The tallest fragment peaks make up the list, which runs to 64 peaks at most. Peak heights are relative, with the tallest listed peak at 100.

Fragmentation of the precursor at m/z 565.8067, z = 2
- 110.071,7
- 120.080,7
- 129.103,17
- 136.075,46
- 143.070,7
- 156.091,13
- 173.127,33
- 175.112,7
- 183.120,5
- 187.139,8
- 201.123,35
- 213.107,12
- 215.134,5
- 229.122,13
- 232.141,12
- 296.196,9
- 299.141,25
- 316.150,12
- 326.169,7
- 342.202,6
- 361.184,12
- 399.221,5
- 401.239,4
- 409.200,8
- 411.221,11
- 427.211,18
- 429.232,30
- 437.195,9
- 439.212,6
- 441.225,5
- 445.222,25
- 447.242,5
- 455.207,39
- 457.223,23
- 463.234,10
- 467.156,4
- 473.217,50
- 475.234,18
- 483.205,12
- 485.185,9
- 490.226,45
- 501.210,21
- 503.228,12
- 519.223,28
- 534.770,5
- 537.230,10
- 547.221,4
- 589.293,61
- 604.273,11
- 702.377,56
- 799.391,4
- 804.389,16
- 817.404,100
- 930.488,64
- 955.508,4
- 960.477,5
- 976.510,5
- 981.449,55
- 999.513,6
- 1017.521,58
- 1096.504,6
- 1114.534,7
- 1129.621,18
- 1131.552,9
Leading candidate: LSLDLVEEGR (0.99)
Elemental formula: C48H83N13O18
Calculated monoisotopic mass: 1129.5979 Da
Mass error: +0.8 ppm
Cleavages seen: 8 of 9
Peak labels:
817.404  y7
930.488  y8
589.293  y5
1017.521  y9
702.377  y6
490.226  y4
201.123  b2
173.127  a2
429.232  b4
316.150  SLD internal
232.141  y2
361.184  y3
411.221  b4-H2O
296.196  b3-H2O
999.513  y9-H2O
342.202  LDL internal
799.391  y7-H2O
401.239  a4

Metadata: Proteolysis: trypsin.